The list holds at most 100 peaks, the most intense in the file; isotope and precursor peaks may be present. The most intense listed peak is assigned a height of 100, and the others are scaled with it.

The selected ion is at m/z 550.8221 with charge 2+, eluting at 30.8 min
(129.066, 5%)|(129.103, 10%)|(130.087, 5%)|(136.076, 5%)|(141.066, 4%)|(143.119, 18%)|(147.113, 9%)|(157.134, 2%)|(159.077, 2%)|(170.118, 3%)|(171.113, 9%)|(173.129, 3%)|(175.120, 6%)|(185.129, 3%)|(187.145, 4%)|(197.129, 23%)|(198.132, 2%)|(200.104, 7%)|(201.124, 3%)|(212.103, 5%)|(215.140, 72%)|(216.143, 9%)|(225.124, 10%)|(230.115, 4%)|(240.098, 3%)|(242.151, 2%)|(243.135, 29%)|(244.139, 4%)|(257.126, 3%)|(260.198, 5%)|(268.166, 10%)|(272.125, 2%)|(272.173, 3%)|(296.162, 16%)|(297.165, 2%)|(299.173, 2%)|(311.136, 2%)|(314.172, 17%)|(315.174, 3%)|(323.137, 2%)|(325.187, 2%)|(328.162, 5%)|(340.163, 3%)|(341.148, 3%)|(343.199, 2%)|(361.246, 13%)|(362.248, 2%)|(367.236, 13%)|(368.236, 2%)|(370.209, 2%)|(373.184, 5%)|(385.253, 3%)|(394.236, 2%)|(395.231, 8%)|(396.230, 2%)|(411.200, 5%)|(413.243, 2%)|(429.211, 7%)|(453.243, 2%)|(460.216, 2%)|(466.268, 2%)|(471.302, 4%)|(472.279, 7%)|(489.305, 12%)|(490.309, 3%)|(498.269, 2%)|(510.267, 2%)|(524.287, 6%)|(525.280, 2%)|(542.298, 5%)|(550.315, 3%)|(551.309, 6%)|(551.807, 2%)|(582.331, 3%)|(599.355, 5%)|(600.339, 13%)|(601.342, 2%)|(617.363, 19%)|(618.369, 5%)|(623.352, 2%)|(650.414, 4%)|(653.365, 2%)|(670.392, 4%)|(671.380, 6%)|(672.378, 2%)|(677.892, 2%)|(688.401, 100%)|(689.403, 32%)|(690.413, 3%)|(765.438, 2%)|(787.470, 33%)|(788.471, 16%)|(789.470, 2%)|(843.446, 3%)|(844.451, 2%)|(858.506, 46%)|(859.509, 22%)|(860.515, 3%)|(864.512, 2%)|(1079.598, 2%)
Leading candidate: Q(+0.98)LAVAQQTLK
Est. probability: 0.99
Calculated monoisotopic mass: 1099.6237 Da
Error: +5.4 ppm
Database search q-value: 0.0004
Source protein: Filensin (BFSP1, Q12934)
Protein positions: 294-303
Observed mass: 1099.630 Da
Residues whose order the peaks leave open: Q1-L2
Peak labels:
688.40  y6
215.14  a2
858.51  y8
787.47  y7
689.40  y6 M+1
243.14  b2
859.51  y8 M+1
617.36  y5
143.12  internal AV-CO
314.17  b3
296.16  b3-H2O
788.47  y7 M+1
361.25  y3
600.34  y5-NH3
489.31  y4
225.12  b2-H2O
129.10  y1-H2O
147.11  y1
171.11  internal AV
216.14  a2 M+1
395.23  b4-H2O
200.10  internal AQ
429.21  internal AQQT
472.28  y4-NH3
671.38  y6-NH3
260.20  y2
618.37  y5 M+1
328.16  internal AQQ
130.09  y1-NH3
212.10  internal QT-H2O
599.36  y5-H2O
230.12  internal QT
244.14  b2 M+1
670.39  y6-H2O
257.13  internal QQ
490.31  y4 M+1
690.41  y6 M+2
860.52  y8 M+2
185.13  internal LA
315.17  b3 M+1
601.34  y5-NH3 M+1
362.25  y3 M+1
325.19  internal QTL-H2O
789.47  y7 M+2
394.24  y7^2
157.13  internal LA-CO
242.15  internal AVA
343.20  internal QTL
672.38  y6-NH3 M+1
297.17  b3-H2O M+1
370.21  internal AVAQ
466.27  b5-H2O
299.17  internal VAQ
413.24  b4

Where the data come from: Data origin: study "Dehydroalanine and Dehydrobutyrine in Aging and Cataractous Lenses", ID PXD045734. Sample organism: Homo sapiens. Sample details: material: lens fiber cells; extract: urea-insoluble fraction; lens region: outer nucleus. Proteins were proteolysed with trypsin. The measurements used Q Exactive as the mass spectrometer and HCD for fragmentation.